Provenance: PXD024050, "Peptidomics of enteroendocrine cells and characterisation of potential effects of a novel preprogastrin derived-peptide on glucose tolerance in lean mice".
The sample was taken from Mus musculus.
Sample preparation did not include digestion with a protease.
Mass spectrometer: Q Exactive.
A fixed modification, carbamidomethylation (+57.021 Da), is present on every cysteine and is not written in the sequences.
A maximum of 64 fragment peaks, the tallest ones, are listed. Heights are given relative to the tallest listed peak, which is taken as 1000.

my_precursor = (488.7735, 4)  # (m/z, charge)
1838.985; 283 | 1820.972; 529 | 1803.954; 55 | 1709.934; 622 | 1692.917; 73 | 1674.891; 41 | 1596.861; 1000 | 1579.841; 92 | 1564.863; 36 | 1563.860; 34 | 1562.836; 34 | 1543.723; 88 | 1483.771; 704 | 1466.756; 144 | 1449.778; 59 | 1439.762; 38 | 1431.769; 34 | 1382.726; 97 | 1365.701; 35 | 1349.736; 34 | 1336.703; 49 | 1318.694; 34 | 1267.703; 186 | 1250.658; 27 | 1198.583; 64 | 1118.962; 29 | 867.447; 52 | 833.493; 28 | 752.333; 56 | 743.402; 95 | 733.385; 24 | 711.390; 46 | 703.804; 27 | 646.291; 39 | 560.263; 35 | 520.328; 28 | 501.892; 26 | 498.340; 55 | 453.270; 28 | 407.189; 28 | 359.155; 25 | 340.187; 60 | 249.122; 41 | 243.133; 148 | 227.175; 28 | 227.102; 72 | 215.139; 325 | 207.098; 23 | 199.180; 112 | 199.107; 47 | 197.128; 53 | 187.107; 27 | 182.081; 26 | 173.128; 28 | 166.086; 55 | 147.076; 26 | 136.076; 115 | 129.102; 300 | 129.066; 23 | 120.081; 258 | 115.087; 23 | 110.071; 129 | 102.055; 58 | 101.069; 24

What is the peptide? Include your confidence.
IEIITDRQSGKKRGFGF
Probability: 0.99

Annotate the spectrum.
| m/z | ion |
|---|---|
| 166.086 | y1 |
| 711.390 | y6 |
| 1267.703 | y11 |
| 1382.726 | y12 |
| 1483.771 | y13 |
| 1596.861 | y14 |
| 1709.934 | y15 |
| 1838.985 | y16 |
| 243.133 | b2 |
| 1250.658 | y11-NH3 |
| 1365.701 | y12-NH3 |
| 1466.756 | y13-NH3 |
| 733.385 | y13-H2O 2+ |
| 1579.841 | y14-NH3 |
| 1692.917 | y15-NH3 |
| 1820.972 | y16-H2O |
| 215.139 | a2 |
| 199.180 | int. II-CO |
| 227.175 | int. II |
| 101.069 | immonium Q |
| 102.055 | immonium E |
| 120.081 | immonium F |

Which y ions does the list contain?
y1, y6, y11, y12, y13, y14, y15 and y16.

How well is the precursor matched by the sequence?
Computed m/z 488.7733, giving +0.5 ppm error.